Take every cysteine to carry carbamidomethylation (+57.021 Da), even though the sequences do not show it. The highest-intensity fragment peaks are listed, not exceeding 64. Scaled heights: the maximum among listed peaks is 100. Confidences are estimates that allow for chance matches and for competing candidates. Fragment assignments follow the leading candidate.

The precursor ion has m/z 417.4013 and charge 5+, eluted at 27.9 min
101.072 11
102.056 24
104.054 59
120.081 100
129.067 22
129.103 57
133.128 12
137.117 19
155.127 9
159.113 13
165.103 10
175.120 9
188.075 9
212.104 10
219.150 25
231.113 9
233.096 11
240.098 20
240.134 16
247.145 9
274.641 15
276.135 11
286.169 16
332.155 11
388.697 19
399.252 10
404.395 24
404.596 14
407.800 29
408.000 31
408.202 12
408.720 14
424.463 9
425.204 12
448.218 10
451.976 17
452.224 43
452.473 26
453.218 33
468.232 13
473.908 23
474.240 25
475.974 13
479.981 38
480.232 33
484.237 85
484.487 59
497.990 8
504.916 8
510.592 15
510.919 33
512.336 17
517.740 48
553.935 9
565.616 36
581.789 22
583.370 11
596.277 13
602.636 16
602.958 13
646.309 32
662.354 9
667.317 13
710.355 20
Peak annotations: 120.081 is immonium F; 104.054 is immonium M; 517.740 is y8++; 565.616 is y13+++; 453.218 is y7++; 646.309 is y10++; 474.240 is y11+++ 13C; 102.056 is immonium E; 473.908 is y11+++; 581.789 is y9++; 710.355 is y11++; 388.697 is y6++; 274.641 is y4++; 101.072 is immonium Q; 233.096 is a2; 332.155 is y5++; 188.075 is y3-NH3++; 175.120 is y1
Peptide call: MEQFQKEKEELDRGCR
Conf.: near certain
PTMs: only the fixed ones
Chemical formula: C85H139N27O30S2
Calculated mass: 2081.9623 Da
Protein: Hsp90 co-chaperone Cdc37 (CDC37, Q16543)
Location: 40-55
Protein's organism: Homo sapiens
Precursor neutral mass: 2081.970 Da
Order not fixed by the main ion series: M1-Q3, F4-Q5, R13-C15

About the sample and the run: The sample was taken from Homo sapiens. Sample conditions: extract: whole proteome; method: triplex SILAC (light/medium/heavy), basic reversed-phase fractionation, Q Exactive; silac mix: light DMSO, medium lenalidomide 1 uM, heavy lenalidomide 10 uM; fraction: 13. Protease used: trypsin. Peptides were fragmented with HCD.